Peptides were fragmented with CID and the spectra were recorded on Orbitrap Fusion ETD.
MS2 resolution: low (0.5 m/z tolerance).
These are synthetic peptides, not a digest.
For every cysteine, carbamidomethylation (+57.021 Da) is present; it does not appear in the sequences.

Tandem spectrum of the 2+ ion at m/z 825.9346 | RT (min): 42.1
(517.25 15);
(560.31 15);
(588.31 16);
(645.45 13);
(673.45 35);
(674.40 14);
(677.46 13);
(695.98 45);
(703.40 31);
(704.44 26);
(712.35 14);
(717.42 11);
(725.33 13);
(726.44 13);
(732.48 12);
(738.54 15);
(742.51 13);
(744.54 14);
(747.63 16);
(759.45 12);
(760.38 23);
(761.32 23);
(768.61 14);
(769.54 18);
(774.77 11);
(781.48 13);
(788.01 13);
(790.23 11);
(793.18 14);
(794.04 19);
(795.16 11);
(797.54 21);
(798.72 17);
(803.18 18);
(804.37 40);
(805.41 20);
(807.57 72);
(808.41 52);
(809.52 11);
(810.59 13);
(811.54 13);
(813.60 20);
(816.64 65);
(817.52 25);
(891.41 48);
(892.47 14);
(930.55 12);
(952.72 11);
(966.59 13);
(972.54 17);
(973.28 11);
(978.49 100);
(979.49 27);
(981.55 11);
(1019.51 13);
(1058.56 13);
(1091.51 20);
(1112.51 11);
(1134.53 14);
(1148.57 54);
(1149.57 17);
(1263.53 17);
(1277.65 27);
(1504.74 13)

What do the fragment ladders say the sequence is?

Precursor m/z = 825.9346, charge = 2+, neutral mass = 1649.855 Da.

The y ions, taken from the C-terminus, build up from water plus a proton (19.018):
y? 517.25: +498.23 = a stretch of undetermined residues
y? 588.31: +71.06 = A
y? 703.40: +115.09 = D
y? 804.37: +100.97 = T
y? 891.41: +87.04 = S
y? 978.49: +87.08 = S
y? 1091.51: +113.02 = L/I
y? 1148.57: +57.06 = G
y? 1277.65: +129.08 = E
What remains between the final y ion and the whole peptide (MH+)? 373.21 = a stretch of undetermined residues

b series, N-terminal residue first, counted from a proton (1.007):
b? 560.31: +559.30 = a stretch of undetermined residues
b? 673.45: +113.14 = L/I
b? 760.38: +86.93 = S
b? 1134.53: +374.15 = a stretch of undetermined residues
b? 1263.53: +129.00 = E
b? 1504.74: +241.21 = tentatively K/Q + L/I, order unknown
(MH+ - H2O) less the final b ion: 128.11 = K/Q

Combined: [gap 373.21]EGLSSTDAE[gap 241.21](K/Q). These steps give only the mass of each gap. Leu and Ile weigh the same, so both are written L.

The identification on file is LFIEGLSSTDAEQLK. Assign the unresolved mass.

The gap of 373.21 is LFI, calculated 373.237.
The gap of 241.21 is QL, calculated 241.143.
Whole peptide: calculated 1649.851 Da, measured 1649.855.

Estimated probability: 99%
Ion assignments: 517.25: y4; 588.31: y5; 703.40: y6; 804.37: y7; 891.41: y8; 978.49: y9; 1091.51: y10; 1148.57: y11; 1277.65: y12; 695.98: y13++; 769.54: y14++; 560.31: b5; 673.45: b6; 760.38: b7; 1134.53: b11; 1263.53: b12; 1504.74: b14; 930.55: b9-H2O; 645.45: a6; 816.64: prec-H2O++; 674.40: b6 isotope; 805.41: y7 isotope; 892.47: y8 isotope; 979.49: y9 isotope; 1149.57: y11 isotope